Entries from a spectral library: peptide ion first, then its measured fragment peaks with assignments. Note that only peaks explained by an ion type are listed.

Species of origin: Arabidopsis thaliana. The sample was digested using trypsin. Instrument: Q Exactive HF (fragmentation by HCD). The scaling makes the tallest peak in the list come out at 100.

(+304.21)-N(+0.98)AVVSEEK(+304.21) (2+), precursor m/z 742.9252
	305.214, int 24 whole tag
	392.246, int 9 a1
	420.241, int 100 b1
	451.320, int 41 y1
	463.282, int 13 a2
	491.278, int 21 b2
	562.352, int 22 a3
	580.362, int 19 y2
	590.348, int 23 b3
	689.412, int 22 b4
	709.404, int 12 y3
	796.439, int 21 y4
	895.513, int 18 y5
	905.497, int 6 b6
	1065.610, int 34 y7
Match confidence: 0.99

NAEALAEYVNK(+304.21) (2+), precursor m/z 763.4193
	102.056, int 24 immonium E
	136.076, int 24 immonium Y
	157.134, int 9 AL-CO internal
	158.093, int 38 a2
	169.061, int 15 b2-NH3
	185.129, int 16 AL internal
	186.088, int 92 b2
	201.088, int 38 AE internal
	256.166, int 7 ALA internal
	272.124, int 22 AEA internal
	296.161, int 8 EAL-H2O internal
	297.120, int 9 b3-H2O
	298.104, int 15 b3-NH3
	305.215, int 46 whole tag
	314.171, int 11 EAL internal
	315.131, int 80 b3
	368.158, int 10 b4-H2O
	369.141, int 25 b4-NH3
	385.210, int 7 AEAL internal
	386.168, int 60 b4
	451.321, int 82 y1
	499.252, int 13 b5
	548.334, int 8 y2-NH3
	553.263, int 7 b6-NH3
	565.364, int 100 y2
	664.433, int 54 y3
	827.496, int 36 y4
	956.538, int 22 y5
	1027.575, int 24 y6
Match confidence: 0.90

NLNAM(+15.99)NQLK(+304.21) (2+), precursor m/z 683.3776
	101.071, int 3 immonium Q
	158.092, int 5 NA-CO internal
	186.088, int 6 NA internal
	200.139, int 35 a2
	210.123, int 3 b2-H2O
	211.108, int 9 b2-NH3
	219.080, int 4 AM(+15.99) internal
	228.134, int 40 b2
	243.109, int 5 NQ internal
	262.086, int 8 M(+15.99)N internal
	299.171, int 3 LNA internal
	305.214, int 14 whole tag
	325.151, int 8 b3-NH3
	333.123, int 10 NAM(+15.99) internal
	342.177, int 17 b3
	390.144, int 5 M(+15.99)NQ internal
	396.187, int 3 b4-NH3
	413.214, int 13 b4
	451.320, int 100 y1
	543.224, int 3 b5-NH3
	564.404, int 59 y2
	674.451, int 4 y3-H2O
	675.436, int 12 y3-NH3
	692.463, int 13 y3
	789.479, int 8 y4-NH3
	806.505, int 22 y4
	889.542, int 10 y5-CH4SO
	953.540, int 4 y5
	960.579, int 7 y6-CH4SO
Match confidence: 0.99

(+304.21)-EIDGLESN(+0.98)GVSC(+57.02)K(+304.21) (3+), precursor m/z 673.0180
	102.055, int 23 immonium E
	143.118, int 4 GL-CO internal
	171.113, int 4 GL internal
	173.056, int 4 DG internal
	203.066, int 8 SN(+0.98) internal
	243.134, int 3 LE internal
	248.070, int 6 SC(+57.02) internal
	260.088, int 14 SN(+0.98)G internal
	305.214, int 15 whole tag
	306.178, int 10 y2 2+
	349.694, int 4 y3 2+
	406.263, int 4 a1
	434.256, int 27 b1
	451.319, int 69 y1
	547.341, int 19 b2
	611.349, int 34 y2
	662.367, int 30 b3
	680.369, int 3 y3-H2O
	698.381, int 82 y3
	719.388, int 100 b4
	797.449, int 4 y4
	804.478, int 16 a5
	814.458, int 4 b5-H2O
	832.472, int 56 b5
	854.470, int 6 y5
	933.517, int 4 a6
	961.514, int 22 b6
	1163.575, int 9 b8
	1220.593, int 17 b9
Match confidence: 0.95

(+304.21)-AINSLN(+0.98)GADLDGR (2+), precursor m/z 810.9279
	112.087, int 6 immonium R-NH3
	158.092, int 8 y1-NH3
	175.119, int 33 y1
	201.124, int 5 SL internal
	215.114, int 6 y2-NH3
	232.140, int 100 y2
	305.214, int 19 whole tag
	330.142, int 10 y3-NH3
	347.168, int 18 y3
	348.257, int 14 a1
	376.251, int 65 b1
	443.224, int 4 y4-NH3
	460.250, int 36 y4
	489.334, int 8 b2
	603.380, int 5 b3
	690.411, int 9 b4
	703.334, int 50 y7
	818.371, int 12 y8
	918.524, int 8 b6
	1161.619, int 7 b9
Match confidence: 0.99